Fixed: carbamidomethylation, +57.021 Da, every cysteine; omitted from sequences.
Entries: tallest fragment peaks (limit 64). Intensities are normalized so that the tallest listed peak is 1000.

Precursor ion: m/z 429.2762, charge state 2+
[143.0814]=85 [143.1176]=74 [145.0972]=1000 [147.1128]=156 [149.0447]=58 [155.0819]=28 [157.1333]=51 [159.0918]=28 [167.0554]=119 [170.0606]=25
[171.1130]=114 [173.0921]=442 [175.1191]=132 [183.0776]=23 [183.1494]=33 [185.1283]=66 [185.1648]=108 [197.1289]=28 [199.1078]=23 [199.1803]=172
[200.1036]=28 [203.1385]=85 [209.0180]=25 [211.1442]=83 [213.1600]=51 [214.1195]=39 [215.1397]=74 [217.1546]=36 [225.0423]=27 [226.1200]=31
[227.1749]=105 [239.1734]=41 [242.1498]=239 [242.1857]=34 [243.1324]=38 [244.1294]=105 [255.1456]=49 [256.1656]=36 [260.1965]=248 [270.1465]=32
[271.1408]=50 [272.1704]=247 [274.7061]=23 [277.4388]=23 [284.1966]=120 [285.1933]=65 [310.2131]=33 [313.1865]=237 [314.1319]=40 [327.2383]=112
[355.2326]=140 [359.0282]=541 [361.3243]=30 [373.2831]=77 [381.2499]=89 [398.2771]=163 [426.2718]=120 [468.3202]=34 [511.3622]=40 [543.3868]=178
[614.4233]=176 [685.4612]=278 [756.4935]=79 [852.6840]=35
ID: TAAALGLLK
Estimated confidence: almost certain
Other candidates: none in contention
Modifications: none; Molecular formula: C39H72N10O11; Error: -0.4 ppm; Explained intensity: 51%; Cleavages seen: 7 of 8; From protein: Large ribosomal subunit protein uL4 C-terminal domain-containing protein (MMYC01_208991, A0A175VVY8); Organism: Madurella mycetomatis; Residues whose order the peaks leave open: L5-G6
What each peak is: a2 = 145.10 | y1 = 147.11 | b2-H2O = 155.08 | b2 = 173.09 | internal AAA = 214.12 | b3-H2O = 226.12 | internal ALG = 242.15 | y2-H2O = 242.19 | b3 = 244.13 | internal AAL = 256.17 | y2 = 260.20 | internal LGL = 284.20 | internal AALG = 313.19 | internal ALGL = 355.23 | y3 = 373.28 | y5 = 543.39 | y6 = 614.42 | y7 = 685.46 | y8 = 756.49

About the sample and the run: Sample: Madurella mycetomatis. Mycelia grown 7 days in iron-deplete medium, ground in liquid nitrogen, SDS lysis, FASP tryptic digest; 250 ng peptides on Dionex RSLCnano with Q Exactive, 2 h 13 min gradient, Top15 DDA; Proteome Discoverer search. Sample details: strain: MM55; material: mycelia; treatment: iron limitation; time: 7 days; medium: iron-deplete yeast nitrogen base with glucose and glutamine, pH 6.5; extract: SDS lysate, FASP tryptic digest. The proteins had been digested by trypsin. Fragmentation by HCD; spectra measured on Q Exactive.